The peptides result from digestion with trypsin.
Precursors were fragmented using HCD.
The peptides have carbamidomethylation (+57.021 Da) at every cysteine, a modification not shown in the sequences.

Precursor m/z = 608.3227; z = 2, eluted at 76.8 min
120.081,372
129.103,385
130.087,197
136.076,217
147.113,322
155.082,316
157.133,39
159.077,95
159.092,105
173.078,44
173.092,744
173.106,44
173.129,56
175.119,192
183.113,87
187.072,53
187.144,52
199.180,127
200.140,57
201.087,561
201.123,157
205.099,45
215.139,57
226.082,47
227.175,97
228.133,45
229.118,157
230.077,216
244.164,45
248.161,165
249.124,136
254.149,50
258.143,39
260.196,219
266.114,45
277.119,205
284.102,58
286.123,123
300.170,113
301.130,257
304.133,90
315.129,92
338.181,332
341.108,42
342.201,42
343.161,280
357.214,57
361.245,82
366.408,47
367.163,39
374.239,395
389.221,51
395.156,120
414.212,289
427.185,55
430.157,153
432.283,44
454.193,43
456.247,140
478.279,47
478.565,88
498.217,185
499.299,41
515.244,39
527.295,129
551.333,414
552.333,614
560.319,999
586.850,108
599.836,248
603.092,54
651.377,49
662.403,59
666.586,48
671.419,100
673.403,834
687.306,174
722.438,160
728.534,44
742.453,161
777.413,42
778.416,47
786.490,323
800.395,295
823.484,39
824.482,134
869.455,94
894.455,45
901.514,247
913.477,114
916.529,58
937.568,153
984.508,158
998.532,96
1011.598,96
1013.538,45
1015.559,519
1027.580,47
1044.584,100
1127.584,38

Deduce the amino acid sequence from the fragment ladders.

Taking the precursor at m/z 608.3227 with its charge of 2+, we get a neutral mass of 1214.631 Da.

y series (read from the C-terminus; start 19.018, water plus a proton):
y1 147.113: +128.095 = K
y2 260.196: +113.083 = L/I
y3 374.239: +114.043 = N
y4 560.319: +186.080 = W
y5 673.403: +113.084 = L/I
y6 786.490: +113.087 = L/I
y7 901.514: +115.024 = D
y8 1015.559: +114.045 = N
From: last y ion; to: whole peptide (MH+); difference: 200.08 = a gap that may be A + E (this step gives no order)

With a proton (1.007) as the starting point, the b ladder from the N-terminus reads:
b2 201.087: +200.080 = a gap that may be A + E (this step gives no order)
b3 315.129: +114.042 = N
b4 430.157: +115.028 = D

What the steps support is <gap 200.080>NDLLWNLK; they leave the rest open. Each L may be isoleucine.

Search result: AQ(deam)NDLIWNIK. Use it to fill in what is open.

- AQ(deam): calculated 200.080, observed 200.080
Whole peptide: calculated 1214.630 Da, measured 1214.631.

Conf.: 99%
Identified fragments: 147.113 = y1+ +K | 260.196 = y2+ +I | 374.239 = y3+ +N | 560.319 = y4+ +W | 673.403 = y5+ +I | 786.490 = y6+ +L | 901.514 = y7+ +D | 1015.559 = y8+ +N | 201.087 = b2+ +AQ(deam) | 315.129 = b3+ +N | 430.157 = b4+ +D | 129.103 = y1-H2O+ | 130.087 = y1-NH3+ | 357.214 = y3-NH3+ | 998.532 = y8-NH3+ | 173.092 = a2+ | 342.201 = int DLI | 343.161 = int NDL | 414.212 = int IWN | 456.247 = int NDLI | 527.295 = int LIWN | 159.092 = imm W